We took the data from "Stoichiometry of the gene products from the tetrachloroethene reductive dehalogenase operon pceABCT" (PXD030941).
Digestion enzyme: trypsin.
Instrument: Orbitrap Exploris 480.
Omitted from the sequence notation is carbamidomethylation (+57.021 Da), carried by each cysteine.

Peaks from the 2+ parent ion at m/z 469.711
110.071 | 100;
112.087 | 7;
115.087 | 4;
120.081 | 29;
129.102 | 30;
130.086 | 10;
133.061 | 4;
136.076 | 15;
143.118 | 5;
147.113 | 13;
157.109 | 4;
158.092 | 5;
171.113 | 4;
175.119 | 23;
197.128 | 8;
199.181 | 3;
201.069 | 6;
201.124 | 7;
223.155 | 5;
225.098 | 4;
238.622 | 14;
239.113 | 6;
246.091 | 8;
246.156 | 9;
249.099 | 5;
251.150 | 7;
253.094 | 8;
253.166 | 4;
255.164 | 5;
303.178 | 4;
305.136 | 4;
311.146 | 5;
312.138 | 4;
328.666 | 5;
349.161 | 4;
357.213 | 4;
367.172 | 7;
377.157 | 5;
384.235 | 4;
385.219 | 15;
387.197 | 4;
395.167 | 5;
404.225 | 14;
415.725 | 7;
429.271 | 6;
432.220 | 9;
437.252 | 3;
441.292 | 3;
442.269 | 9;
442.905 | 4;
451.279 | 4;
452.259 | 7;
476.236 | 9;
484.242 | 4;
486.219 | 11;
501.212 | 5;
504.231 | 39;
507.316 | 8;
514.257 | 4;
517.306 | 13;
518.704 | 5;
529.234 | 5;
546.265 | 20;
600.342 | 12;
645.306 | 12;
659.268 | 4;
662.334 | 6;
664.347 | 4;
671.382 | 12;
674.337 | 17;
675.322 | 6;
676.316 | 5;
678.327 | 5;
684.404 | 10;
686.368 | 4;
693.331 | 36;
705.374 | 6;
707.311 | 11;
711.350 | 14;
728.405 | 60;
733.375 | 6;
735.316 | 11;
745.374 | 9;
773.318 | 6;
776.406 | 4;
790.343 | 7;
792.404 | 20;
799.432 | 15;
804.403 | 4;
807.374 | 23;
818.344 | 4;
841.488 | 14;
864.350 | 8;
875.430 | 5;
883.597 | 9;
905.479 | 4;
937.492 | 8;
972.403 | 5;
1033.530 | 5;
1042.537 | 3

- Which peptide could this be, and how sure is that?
  1. MNFNGEAR	confident

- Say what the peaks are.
  imm R-NH3: 112.087
imm F: 120.081
y1-H2O+: 157.109
y1-NH3+: 158.092
y1+: 175.119
b2+: 246.091
y2+: 246.156
y4+: 432.220
y5-NH3+: 529.234
y5+: 546.265
y6-H2O+: 675.322
y6+: 693.331
y7-NH3+: 790.343
y7+: 807.374

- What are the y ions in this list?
  y1, y2, y4, y5, y6 and y7.

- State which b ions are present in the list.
  b2.

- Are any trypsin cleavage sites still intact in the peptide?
  None were missed.